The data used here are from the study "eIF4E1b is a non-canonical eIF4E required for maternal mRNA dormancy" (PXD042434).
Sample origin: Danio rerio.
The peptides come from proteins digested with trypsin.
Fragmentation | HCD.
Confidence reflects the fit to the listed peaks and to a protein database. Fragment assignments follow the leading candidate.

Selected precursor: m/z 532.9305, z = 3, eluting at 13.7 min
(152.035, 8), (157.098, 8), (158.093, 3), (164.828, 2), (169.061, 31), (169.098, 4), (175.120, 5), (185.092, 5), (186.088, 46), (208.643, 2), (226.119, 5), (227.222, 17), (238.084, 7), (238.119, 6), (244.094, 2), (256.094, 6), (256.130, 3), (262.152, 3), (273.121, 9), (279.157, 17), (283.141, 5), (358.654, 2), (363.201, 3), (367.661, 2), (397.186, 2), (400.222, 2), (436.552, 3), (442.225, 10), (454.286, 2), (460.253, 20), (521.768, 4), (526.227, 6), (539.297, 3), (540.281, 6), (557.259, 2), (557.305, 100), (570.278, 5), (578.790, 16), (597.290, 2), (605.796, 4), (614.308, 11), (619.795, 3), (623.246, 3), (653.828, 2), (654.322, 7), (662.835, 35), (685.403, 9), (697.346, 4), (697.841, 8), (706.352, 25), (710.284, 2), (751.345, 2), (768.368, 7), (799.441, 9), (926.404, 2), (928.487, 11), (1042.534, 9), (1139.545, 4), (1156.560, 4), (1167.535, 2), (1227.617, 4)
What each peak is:
175.120,y1 +R
262.152,y2 +S
363.201,y3 +T
460.253,y4 +P
557.305,y5 +P
279.157,y5^2+
685.403,y6 +K
799.441,y7 +N
400.222,y7^2+
928.487,y8 +E
1042.534,y9 +N
521.768,y9^2+
578.790,y10^2+ +N
1227.617,y11 +A
614.308,y11^2+
662.835,y12^2+ +P
442.225,y12^3+
706.352,y13^2+ +S
186.088,b2 +GQ
273.121,b3 +S
539.297,y5-H2O
540.281,y5-NH3
1139.545,y10-NH3
570.278,y10-NH3^2+
605.796,y11-NH3^2+
653.828,y12-H2O^2+
654.322,y12-NH3^2+
697.346,y13-H2O^2+
697.841,y13-NH3^2+
169.061,b2-NH3
256.094,b3-NH3
158.093,a2
157.098,SP-CO internal
169.098,PA internal
185.092,SP internal
238.119,SPA-H2O internal
244.094,NE internal
256.130,SPA internal
283.141,PAN internal
397.186,PANN internal
526.227,PANNE internal
Putative peptide: GQSPANNENKPPTSR (confidence 99%)
Modified residues: none
Monoisotopic mass: 1595.7652 Da
Mass error: +2.8 ppm
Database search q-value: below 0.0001
Taxon: Danio rerio